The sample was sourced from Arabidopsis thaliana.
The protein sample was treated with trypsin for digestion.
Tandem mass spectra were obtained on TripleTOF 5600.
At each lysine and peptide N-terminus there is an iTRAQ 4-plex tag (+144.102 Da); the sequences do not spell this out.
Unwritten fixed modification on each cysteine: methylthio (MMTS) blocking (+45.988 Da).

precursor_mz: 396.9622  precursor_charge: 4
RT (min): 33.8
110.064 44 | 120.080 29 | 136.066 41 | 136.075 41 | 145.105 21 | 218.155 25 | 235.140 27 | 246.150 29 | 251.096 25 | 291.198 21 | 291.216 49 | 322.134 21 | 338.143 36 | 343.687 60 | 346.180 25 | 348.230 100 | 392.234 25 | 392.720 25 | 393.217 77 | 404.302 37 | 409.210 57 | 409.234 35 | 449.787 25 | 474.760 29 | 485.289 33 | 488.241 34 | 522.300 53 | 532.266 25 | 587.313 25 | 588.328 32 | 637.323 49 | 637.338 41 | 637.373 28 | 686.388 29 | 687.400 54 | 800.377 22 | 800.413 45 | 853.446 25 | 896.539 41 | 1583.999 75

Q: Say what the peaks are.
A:
mz,ion
291.216,y(1)
348.230,y(2)
485.289,y(3)
343.687,y(5)^2
393.217,y(6)^2
474.760,y(7)^2
532.266,y(8)^2
522.300,b(3)
637.338,b(4)
800.377,b(5)
136.075,immonium Y

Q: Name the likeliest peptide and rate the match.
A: TYLDYVSNHGK 0.99

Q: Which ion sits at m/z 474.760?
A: The ion at m/z 474.760 is y(7)^2, corresponding to the last 7 residues (YVSNHGK), charge 2+.